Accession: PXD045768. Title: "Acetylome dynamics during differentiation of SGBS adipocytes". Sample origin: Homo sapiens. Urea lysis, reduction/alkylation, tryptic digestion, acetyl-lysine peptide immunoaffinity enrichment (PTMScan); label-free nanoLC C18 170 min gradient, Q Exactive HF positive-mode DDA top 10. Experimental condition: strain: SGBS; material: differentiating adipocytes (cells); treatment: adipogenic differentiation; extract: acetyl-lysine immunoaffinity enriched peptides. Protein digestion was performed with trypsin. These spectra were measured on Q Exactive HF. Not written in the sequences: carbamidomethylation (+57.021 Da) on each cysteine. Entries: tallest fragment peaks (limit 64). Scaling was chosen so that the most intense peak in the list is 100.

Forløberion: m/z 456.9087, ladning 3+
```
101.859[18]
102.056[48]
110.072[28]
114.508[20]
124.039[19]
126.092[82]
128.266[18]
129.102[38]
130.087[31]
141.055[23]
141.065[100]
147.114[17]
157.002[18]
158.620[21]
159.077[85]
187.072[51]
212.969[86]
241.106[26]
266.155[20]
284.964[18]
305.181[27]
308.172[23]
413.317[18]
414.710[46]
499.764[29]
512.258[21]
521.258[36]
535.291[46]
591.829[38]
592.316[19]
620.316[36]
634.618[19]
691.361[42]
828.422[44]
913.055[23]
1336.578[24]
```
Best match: GELAK[Acetyl]HAVSEGTK
Posterior probability: 99%
Other contenders: none close
Chemical formula: C58H97N17O21
Calculated monoisotopic mass: 1367.7045 Da
Intensity explained: 59%
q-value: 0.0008
Measured neutral mass: 1367.704 Da
Cleavage: one end was not made by the enzyme
Ion assignments:
* 102.056 = E immonium
* 110.072 = H immonium
* 126.092 = K(ac)-NH3 immonium
* 129.102 = y1-H2O
* 130.087 = y1-NH3
* 147.114 = y1
* 159.077 = a2
* 187.072 = b2
* 305.181 = y3
* 308.172 = int(K[Acetyl]H)
* 414.710 = y8 2+
* 499.764 = y9 2+
* 521.258 = y5
* 535.291 = y10 2+
* 591.829 = y11 2+
* 620.316 = y6
* 691.361 = y7
* 828.422 = y8